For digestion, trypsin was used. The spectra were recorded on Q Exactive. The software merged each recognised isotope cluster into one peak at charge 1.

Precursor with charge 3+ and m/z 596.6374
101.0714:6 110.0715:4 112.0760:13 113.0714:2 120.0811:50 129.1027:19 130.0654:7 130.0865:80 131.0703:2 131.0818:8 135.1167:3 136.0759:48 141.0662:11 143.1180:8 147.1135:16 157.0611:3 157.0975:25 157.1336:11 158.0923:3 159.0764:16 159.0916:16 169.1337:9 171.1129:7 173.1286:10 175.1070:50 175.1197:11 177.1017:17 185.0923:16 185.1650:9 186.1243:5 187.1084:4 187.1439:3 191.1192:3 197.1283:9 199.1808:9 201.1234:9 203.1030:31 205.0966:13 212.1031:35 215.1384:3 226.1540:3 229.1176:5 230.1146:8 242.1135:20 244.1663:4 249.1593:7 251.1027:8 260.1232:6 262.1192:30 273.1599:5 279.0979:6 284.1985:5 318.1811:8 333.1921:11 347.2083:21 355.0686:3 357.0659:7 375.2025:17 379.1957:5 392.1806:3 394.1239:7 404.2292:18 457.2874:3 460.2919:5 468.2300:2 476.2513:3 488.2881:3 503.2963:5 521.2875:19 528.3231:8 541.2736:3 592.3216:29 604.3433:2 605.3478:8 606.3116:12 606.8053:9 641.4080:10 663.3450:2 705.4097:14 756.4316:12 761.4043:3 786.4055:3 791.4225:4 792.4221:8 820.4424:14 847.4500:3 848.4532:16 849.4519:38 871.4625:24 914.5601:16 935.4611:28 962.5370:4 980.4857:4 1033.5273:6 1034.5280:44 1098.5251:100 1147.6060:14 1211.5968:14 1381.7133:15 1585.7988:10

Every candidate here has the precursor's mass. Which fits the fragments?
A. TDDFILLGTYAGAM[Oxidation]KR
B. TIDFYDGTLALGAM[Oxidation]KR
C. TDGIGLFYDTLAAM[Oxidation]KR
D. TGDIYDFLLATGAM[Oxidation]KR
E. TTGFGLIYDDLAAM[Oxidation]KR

E, which is TTGFGLIYDDLAAM[Oxidation]KR. b and y ions matched: 3 for A, 3 for B, 5 for C, 3 for D and 14 for E.

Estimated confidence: confident, 99%
Peak identities:
immonium F: 120.0811
immonium Y: 136.0759
y1-NH3: 158.0923
a2: 175.1070
y1: 175.1197
b2-H2O: 185.0923
b2: 203.1030
b3-H2O: 242.1135
b3: 260.1232
int. GFG: 262.1192
int. GLI: 284.1985
int. FGL: 318.1811
int. GFGL: 375.2025
int. IYD: 392.1806
int. YDD: 394.1239
y4-CH4SO: 457.2874
y8 2+: 468.2300
y4: 521.2875
y5-CH4SO: 528.3231
y5: 592.3216
y10 2+: 606.3116
y6-CH4SO: 641.4080
y6: 705.4097
y7-CH4SO: 756.4316
y7: 820.4424
y8-CH4SO: 871.4625
y8: 935.4611
y9-CH4SO: 1034.5280
y9: 1098.5251
y10-CH4SO: 1147.6060
y10: 1211.5968
y12: 1381.7133
y14: 1585.7988